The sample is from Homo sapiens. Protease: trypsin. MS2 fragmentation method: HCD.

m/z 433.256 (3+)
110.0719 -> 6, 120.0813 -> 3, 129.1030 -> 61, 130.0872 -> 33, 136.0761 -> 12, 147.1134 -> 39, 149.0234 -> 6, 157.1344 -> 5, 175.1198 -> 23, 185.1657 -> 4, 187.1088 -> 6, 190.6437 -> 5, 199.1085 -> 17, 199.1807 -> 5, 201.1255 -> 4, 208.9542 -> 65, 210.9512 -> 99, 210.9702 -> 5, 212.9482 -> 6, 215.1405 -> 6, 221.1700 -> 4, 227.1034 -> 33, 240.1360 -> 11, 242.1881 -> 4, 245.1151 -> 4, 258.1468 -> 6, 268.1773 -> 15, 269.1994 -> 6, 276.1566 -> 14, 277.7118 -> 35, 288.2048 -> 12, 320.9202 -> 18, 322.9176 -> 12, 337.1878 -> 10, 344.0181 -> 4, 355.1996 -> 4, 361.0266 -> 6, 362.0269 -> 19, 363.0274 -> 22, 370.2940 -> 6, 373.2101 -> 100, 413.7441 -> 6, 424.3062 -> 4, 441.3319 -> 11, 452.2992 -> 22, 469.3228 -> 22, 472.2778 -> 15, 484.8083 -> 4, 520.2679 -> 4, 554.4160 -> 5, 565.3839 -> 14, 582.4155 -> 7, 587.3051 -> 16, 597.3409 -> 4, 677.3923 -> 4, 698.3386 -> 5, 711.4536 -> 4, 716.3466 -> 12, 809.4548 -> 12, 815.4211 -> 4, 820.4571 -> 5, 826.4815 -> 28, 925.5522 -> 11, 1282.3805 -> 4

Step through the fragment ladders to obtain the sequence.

Precursor m/z = 433.256, charge = 3+, neutral mass = 1296.746 Da.

y series, read from the C-terminus, beginning at water plus a proton (19.018):
y1 147.1134: +128.0956 = K
y2 276.1566: +129.0432 = E
y3 373.2101: +97.0535 = P
y4 472.2778: +99.0677 = V
y5 587.3051: +115.0273 = D
y6 716.3466: +129.0415 = E
Going from the last y ion to the whole peptide (MH+): 581.41 = a stretch of undetermined residues

Starting from a proton (1.007), the b series reads from the N-terminus:
b ion 469.3228: +468.3155 = a stretch of undetermined residues
b ion 582.4155: +113.0927 = L/I
b ion 711.4536: +129.0381 = E
b ion 826.4815: +115.0279 = D
b ion 925.5522: +99.0707 = V
The last b ion falls 354.19 short of MH+ minus water, which corresponds to a stretch of undetermined residues

These singly charged ions give only part of the sequence: [468.3155 Da]LEDVPEK. L = Leu or Ile.

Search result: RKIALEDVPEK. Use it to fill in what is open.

RKIA accounts for the 468.3155 gap (calc. 468.317).
Peptide mass: 1296.740 Da (calculated).

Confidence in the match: 0.99
Ions assigned:
129.1030: y1-H2O
130.0872: y1-NH3
147.1134: y1
187.1088: y3^2
190.6437: b3-H2O^2
199.1085: internal PE-CO
227.1034: internal PE
242.1881: internal KI
258.1468: y2-H2O
268.1773: b2-NH3
276.1566: y2
355.1996: y3-H2O
370.2940: a3
373.2101: y3
413.7441: b7^2
441.3319: a4
452.2992: b4-NH3
469.3228: b4
472.2778: y4
554.4160: a5
565.3839: b5-NH3
582.4155: b5
587.3051: y5
698.3386: y6-H2O
711.4536: b6
716.3466: y6
809.4548: b7-NH3
826.4815: b7
925.5522: b8